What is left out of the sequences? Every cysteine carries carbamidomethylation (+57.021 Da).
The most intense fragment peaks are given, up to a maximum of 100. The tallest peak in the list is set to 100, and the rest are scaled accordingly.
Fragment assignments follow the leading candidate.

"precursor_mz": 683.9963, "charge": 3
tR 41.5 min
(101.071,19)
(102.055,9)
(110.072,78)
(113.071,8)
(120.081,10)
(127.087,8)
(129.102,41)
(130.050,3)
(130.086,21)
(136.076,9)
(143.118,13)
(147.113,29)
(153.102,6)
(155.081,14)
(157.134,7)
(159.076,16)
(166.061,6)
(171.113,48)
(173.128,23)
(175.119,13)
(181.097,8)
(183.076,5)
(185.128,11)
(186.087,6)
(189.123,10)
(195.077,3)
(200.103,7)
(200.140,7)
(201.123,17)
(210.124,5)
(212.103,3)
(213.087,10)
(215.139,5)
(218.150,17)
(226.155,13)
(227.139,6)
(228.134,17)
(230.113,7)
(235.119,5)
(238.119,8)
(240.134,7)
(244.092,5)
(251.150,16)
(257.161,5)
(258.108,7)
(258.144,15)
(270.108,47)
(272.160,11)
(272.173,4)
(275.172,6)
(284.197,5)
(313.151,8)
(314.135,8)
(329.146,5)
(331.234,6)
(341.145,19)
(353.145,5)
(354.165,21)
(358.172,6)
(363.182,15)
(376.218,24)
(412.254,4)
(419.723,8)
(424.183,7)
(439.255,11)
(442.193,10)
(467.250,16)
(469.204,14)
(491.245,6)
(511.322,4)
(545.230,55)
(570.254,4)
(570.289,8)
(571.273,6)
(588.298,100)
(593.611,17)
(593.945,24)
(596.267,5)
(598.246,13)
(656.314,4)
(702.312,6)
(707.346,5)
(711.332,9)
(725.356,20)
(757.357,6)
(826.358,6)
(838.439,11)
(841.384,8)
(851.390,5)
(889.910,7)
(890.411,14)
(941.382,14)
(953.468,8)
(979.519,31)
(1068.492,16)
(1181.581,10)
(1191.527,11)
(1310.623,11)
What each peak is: y1+ +K = 147.113; y2+ +Q = 275.172; y3+ +T = 376.218; y4+ +D = 491.245; y5+ +P = 588.298; y6+ +H = 725.356; y6++ = 363.182; y7+ +L = 838.439; y7++ = 419.723; y8+ +D = 953.468; y9+ +D = 1068.492; y10+ +L = 1181.581; y11+ +E = 1310.623; y15++ = 841.384; y16++ +P = 889.910; y16+++ = 593.611; b2+ +LG = 171.113; b3+ +T = 272.160; y1-H2O+ = 129.102; y1-NH3+ = 130.086; y2-H2O+ = 257.161; y2-NH3+ = 258.144; y5-H2O+ = 570.289; y5-NH3+ = 571.273; y6-H2O+ = 707.346; y12-NH3++ = 711.332; b2-H2O+ = 153.102; b9-H2O+ = 851.390; a2+ = 143.118; int GDA = 244.092; int PGD = 270.108; int GTPG = 313.151; int PDT = 314.135; int AQE = 329.146; int PGDA = 341.145; int PDTQ = 442.193; int PGDAQ = 469.204; int PGDAQE = 598.246; Q immonium = 101.071; E immonium = 102.055; H immonium = 110.072; y16+++ 13C = 593.945; y16++ 13C = 890.411
Assignment: LGTPGDAQELDDLHPDTQK, firm, 99%
Precursor mass error: +1.0 ppm
Matched intensity: 58%
Bonds covered: 14 of 18
Observed mass: 2048.967 Da
Order not fixed by the main ion series: L1-G2, G5-Q8

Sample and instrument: The origin of the sample is Synechococcus elongatus PCC 7942 = FACHB-805. Sample conditions: strain: PCC 7942; material: isolated thylakoid membranes; genotype: wild type; medium: BG11; treatment: growth light (40 µmol photons m-2 s-1); time: 14 days. enzyme=trypsin. Recorded on Q Exactive.